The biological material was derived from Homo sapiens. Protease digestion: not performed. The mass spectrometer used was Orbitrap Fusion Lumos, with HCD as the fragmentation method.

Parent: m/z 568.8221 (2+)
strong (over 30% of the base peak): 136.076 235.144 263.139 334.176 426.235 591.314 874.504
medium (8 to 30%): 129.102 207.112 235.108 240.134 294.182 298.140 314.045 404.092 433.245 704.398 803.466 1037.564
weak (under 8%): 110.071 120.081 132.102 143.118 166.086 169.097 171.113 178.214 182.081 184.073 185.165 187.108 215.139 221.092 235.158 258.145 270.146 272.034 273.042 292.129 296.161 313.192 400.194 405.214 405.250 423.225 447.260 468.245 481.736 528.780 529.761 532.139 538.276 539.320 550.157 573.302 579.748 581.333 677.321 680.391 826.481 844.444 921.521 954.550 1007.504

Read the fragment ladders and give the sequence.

The precursor's neutral mass is 1135.630 Da, given m/z 568.8221 and charge 2+.

From a start of water plus a proton (19.018), the y ions read from the C-terminal end:
y1 166.086: +147.068 = F
y2 294.182: +128.096 = K
y3 423.225: +129.043 = E
y5 591.314: +168.089 = maybe A + P; order not shown
y6 704.398: +113.084 = L/I
y7 803.466: +99.068 = V
y8 874.504: +71.038 = A
y9 1037.564: +163.060 = Y
The whole peptide (MH+) lies 99.07 above the last y ion, matching V

Reading the b ions from the N-terminus, with a proton (1.007) as the start:
b2 263.139: +262.132 = maybe V + Y; order not shown
b3 334.176: +71.037 = A
b4 433.245: +99.069 = V

Partial sequence: VYAVL(168.089 Da)EKF. L is written for L/I.

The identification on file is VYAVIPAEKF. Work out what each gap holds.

Gap 168.089 -> PA (168.090)
Total: 1135.628 Da calculated, 1135.630 Da from the precursor.

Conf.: 0.99
Assignments:
y1	166.09
y2	294.18
y3	423.23
y5	591.31
y5++	296.16
y6	704.40
y7	803.47
y8	874.50
y9	1037.56
b2	263.14
b3	334.18
b4	433.25
y3-H2O	405.21
y5-H2O	573.30
a2	235.14
a4	405.25
int. AV-CO	143.12
int. PA	169.10
int. AV	171.11
int. YA-CO	207.11
int. YA	235.11
int. EK-H2O	240.13
int. EK	258.15
int. PAE	298.14
int. PAEK	426.24
int. YAVI	447.26
Imm-F	120.08
Imm-Y	136.08